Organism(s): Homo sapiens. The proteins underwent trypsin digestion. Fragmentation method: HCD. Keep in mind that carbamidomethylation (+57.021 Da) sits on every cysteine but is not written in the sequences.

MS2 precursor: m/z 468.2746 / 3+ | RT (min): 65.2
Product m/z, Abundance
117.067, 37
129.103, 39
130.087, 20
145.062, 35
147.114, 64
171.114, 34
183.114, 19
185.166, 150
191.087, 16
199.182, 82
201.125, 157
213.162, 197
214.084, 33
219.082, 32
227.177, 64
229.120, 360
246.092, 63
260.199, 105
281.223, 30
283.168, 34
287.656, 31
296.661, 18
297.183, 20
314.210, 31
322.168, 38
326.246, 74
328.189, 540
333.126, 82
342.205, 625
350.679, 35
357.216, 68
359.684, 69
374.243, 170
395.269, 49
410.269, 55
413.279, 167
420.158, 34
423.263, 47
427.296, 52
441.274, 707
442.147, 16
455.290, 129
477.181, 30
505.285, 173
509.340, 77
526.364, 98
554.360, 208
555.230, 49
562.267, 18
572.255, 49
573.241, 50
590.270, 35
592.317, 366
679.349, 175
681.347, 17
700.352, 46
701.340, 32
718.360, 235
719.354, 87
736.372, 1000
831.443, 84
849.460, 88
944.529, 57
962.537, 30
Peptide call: IDLVLIGSSMNLK [0.99]
Mods: none | Theoretical neutral mass: 1401.7901 Da | Share of listed intensity explained: 87% | Backbone bonds with an ion: 11 of 12 | Protein's organism: Homo sapiens | Precursor neutral mass: 1401.802 Da | Order not shown by the fragments: I1-D2
Peak assignments: y7 = 736.372, b4 = 441.274, b3 = 342.205, internal-DLV = 328.189, y5 = 592.317, b2 = 229.120, y7-H2O = 718.360, b5 = 554.360, internal-LV = 213.162, y6 = 679.349, y4 = 505.285, y3 = 374.243, a4 = 413.279, a2 = 201.125, internal-LV-CO = 185.166, y2 = 260.199, a5 = 526.364, y8 = 849.460, y8-H2O = 831.443, internal-LI-CO = 199.182, internal-SMN = 333.126, internal-LVL = 326.246, y7-H2O^2 = 359.684, y3-NH3 = 357.216, y1 = 147.114, internal-LI = 227.177, internal-MN = 246.092, y9-H2O = 944.529, b4-H2O = 423.263, y1-H2O = 129.103, internal-GS-CO = 117.067, internal-GS = 145.062, internal-IG = 171.114, internal-SSMN = 420.158, internal-SM = 219.082, y5-H2O^2 = 287.656, a3 = 314.210, y9 = 962.537, y1-NH3 = 130.087, y5^2 = 296.661, internal-SM-CO = 191.087